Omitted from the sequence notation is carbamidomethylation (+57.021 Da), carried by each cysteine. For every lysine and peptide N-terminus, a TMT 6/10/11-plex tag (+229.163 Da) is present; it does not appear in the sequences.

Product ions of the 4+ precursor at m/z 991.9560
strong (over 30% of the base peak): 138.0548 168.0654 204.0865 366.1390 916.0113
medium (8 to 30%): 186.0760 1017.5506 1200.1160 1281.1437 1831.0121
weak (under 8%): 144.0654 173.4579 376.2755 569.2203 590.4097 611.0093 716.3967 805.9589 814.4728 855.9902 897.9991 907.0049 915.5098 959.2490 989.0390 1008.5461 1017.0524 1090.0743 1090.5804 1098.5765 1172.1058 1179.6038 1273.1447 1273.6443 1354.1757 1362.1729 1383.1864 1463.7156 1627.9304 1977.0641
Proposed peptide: NMQIAN[+2336.8511]HTLK
Confidence in the match: 90%
Molecular formula: C155[13C]8H272N24[15N]2O83S; Precursor mass error: +3.9 ppm; Explained intensity: 86%; Bonds covered: 3 of 9; Source protein: Angiotensin-converting enzyme (ACE, P12821); Species: Homo sapiens; Order taken from the database: N1-I4, A5-H7, T8-L9
Peak annotations: HexNAc fragment = 138.0548; HexNAc fragment = 144.0654; HexNAc-2H2O = 168.0654; HexNAc-H2O = 186.0760; HexNAc = 204.0865; HexHexNAc = 366.1390; y1 = 376.2755; y3 = 590.4097; Y1³⁺ = 611.0093; b4 = 716.3967; Y0²⁺ = 814.4728; Y1²⁺ = 916.0113; Y1+Fuc²⁺ = 989.0390; Y2²⁺ = 1017.5506; Y2+Fuc²⁺ = 1090.5804; Y3²⁺ = 1098.5765; Y4²⁺ = 1179.6038; Y0 = 1627.9304; Y1 = 1831.0121; Y1+Fuc = 1977.0641

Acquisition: Derived from Homo sapiens. Experimental condition: material: sperm from semen; clinical group: normal. The digest was prepared with trypsin. MS instrument: Orbitrap Fusion | fragmentation: HCD.